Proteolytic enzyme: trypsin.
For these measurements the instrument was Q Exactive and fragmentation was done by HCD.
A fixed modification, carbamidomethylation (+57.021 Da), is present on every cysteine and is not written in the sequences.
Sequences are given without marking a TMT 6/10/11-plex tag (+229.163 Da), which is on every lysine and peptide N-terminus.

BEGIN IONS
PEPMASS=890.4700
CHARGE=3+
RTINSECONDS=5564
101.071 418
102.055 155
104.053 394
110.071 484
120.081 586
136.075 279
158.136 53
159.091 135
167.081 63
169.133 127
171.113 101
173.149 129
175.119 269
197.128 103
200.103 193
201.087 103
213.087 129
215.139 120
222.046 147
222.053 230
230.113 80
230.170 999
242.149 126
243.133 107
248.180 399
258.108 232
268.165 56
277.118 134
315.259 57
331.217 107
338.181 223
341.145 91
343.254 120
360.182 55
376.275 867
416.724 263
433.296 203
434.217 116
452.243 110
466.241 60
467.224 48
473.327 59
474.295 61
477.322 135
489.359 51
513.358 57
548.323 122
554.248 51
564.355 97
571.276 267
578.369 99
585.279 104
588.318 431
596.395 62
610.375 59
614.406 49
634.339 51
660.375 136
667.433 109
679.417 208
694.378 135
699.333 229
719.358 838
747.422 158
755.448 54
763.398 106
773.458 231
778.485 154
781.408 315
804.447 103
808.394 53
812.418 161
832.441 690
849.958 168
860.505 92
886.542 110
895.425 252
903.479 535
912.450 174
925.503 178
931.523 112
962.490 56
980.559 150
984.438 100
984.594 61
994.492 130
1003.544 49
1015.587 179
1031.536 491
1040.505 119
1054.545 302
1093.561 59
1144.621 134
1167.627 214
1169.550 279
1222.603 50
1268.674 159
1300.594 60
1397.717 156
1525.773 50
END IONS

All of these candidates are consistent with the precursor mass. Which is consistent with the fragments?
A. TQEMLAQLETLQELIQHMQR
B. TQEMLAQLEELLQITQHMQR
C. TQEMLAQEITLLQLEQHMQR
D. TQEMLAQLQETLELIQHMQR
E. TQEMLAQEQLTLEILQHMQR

It's D: TQEMLAQLQETLELIQHMQR.

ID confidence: 0.99
Peak annotations:
  230.170 cleaved tag
  719.358 b4
  832.441 b5
  903.479 b6
  1031.536 b7
  110.071 H immonium
  588.318 b3
  101.071 Q immonium
  104.053 M immonium
  1054.545 y8
  175.119 y1
  571.276 y4
  699.333 y5
  1167.627 y9
  925.503 y7
  812.418 y6
  1268.674 y10
  1397.717 y11
  102.055 E immonium
  1144.621 b8
  434.217 y3
  331.217 b1
  763.398 y12^2
  804.447 a5
  554.248 y4-NH3
  1525.773 y12
  1003.544 a7